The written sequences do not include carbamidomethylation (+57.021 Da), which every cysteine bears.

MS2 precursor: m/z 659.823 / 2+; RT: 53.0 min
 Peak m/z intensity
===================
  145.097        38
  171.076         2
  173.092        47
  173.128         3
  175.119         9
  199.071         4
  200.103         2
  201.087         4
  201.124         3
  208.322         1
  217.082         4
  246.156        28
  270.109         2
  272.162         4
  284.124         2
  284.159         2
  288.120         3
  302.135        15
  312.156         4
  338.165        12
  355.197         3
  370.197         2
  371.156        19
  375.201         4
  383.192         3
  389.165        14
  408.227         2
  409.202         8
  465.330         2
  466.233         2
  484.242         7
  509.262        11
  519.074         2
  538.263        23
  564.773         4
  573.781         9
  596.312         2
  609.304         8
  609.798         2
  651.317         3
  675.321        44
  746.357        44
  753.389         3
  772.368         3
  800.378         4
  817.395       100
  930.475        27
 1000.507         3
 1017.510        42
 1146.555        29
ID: TAESIAAHYEAR
Confidence in the match: almost certain, 99%
Mods: none | Formula: C56H87N17O20 | Theoretical neutral mass: 1317.6313 Da | Share of listed intensity explained: 91% | Backbone bonds with an ion: 11 of 11 | Protein's organism: Bdellovibrio bacteriovorus | Stretches of unproven order: none
Peak assignments: 817.395 = y7 | 173.092 = b2 | 746.357 = y6 | 675.321 = y5 | 1017.510 = y9 | 145.097 = a2 | 1146.555 = y10 | 246.156 = y2 | 930.475 = y8 | 538.263 = y4 | 371.156 = b4-H2O | 302.135 = b3 | 389.165 = b4 | 509.262 = y9 2+ | 175.119 = y1 | 573.781 = y10 2+ | 409.202 = y7 2+ | 609.304 = y11 2+ | 484.242 = b5-H2O | 201.087 = int. AE | 199.071 = int. ES-H2O | 564.773 = y10-H2O 2+ | 272.162 = int. SIA | 217.082 = int. ES | 375.201 = y3 | 201.124 = int. SI | 288.120 = int. AES | 173.128 = int. SI-CO | 270.109 = int. AES-H2O | 284.124 = b3-H2O

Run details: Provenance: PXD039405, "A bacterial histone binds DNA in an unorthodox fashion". The sample: organism: Bdellovibrio bacteriovorus; material: cells; extract: whole cell extract; method: Q Exactive, HCD, 120 min gradient. Proteolysis: trypsin. The fragmentation method was HCD.